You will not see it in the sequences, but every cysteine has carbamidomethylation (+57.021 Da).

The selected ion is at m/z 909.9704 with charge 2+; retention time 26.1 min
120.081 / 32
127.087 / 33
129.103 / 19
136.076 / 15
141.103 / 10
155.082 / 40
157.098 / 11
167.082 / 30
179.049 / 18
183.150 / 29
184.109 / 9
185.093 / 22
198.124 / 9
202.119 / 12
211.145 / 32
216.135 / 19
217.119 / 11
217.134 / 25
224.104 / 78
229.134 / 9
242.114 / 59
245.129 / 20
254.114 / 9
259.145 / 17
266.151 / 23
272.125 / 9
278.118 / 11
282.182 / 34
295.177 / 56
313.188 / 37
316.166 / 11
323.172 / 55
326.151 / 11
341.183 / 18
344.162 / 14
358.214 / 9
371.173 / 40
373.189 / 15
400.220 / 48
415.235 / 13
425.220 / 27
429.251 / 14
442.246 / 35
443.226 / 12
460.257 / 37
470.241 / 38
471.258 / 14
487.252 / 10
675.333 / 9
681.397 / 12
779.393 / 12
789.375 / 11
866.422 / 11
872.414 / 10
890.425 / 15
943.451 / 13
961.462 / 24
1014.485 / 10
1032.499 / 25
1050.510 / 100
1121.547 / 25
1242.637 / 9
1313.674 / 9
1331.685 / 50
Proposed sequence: GPSVFPLAPSSKSTSGGTAA - 90%
Mods: none
Formula: C79H127N21O28
Calculated mass: 1817.9159 Da
Backbone bonds with an ion: 8 of 19
Order not shown by the fragments: G1-P2, P6-L7, P9-S10, K12-A20
Labelled peaks:
120.081 / 32 = immonium F
127.087 / 33 = a2
129.103 / 19 = n/a
136.076 / 15 = n/a
141.103 / 10 = n/a
155.082 / 40 = b2
157.098 / 11 = n/a
167.082 / 30 = n/a
179.049 / 18 = n/a
183.150 / 29 = n/a
184.109 / 9 = n/a
185.093 / 22 = n/a
198.124 / 9 = n/a
202.119 / 12 = n/a
211.145 / 32 = n/a
216.135 / 19 = n/a
217.119 / 11 = n/a
217.134 / 25 = n/a
224.104 / 78 = b3-H2O
229.134 / 9 = n/a
242.114 / 59 = b3
245.129 / 20 = n/a
254.114 / 9 = int. PSS-H2O
259.145 / 17 = n/a
266.151 / 23 = n/a
272.125 / 9 = int. PSS
278.118 / 11 = n/a
282.182 / 34 = int. PLA
295.177 / 56 = n/a
313.188 / 37 = a4
316.166 / 11 = n/a
323.172 / 55 = b4-H2O
326.151 / 11 = n/a
341.183 / 18 = b4
344.162 / 14 = n/a
358.214 / 9 = int. FPL
371.173 / 40 = n/a
373.189 / 15 = n/a
400.220 / 48 = int. PSSK
415.235 / 13 = n/a
425.220 / 27 = n/a
429.251 / 14 = int. FPLA
442.246 / 35 = n/a
443.226 / 12 = n/a
460.257 / 37 = n/a
470.241 / 38 = b5-H2O
471.258 / 14 = n/a
487.252 / 10 = int. PSSKS
675.333 / 9 = n/a
681.397 / 12 = n/a
779.393 / 12 = y9
789.375 / 11 = n/a
866.422 / 11 = y10
872.414 / 10 = n/a
890.425 / 15 = n/a
943.451 / 13 = n/a
961.462 / 24 = n/a
1014.485 / 10 = n/a
1032.499 / 25 = y12-H2O
1050.510 / 100 = y12
1121.547 / 25 = y13
1242.637 / 9 = n/a
1313.674 / 9 = y15-H2O
1331.685 / 50 = y15

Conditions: The material is from Homo sapiens. Dissociation method: HCD.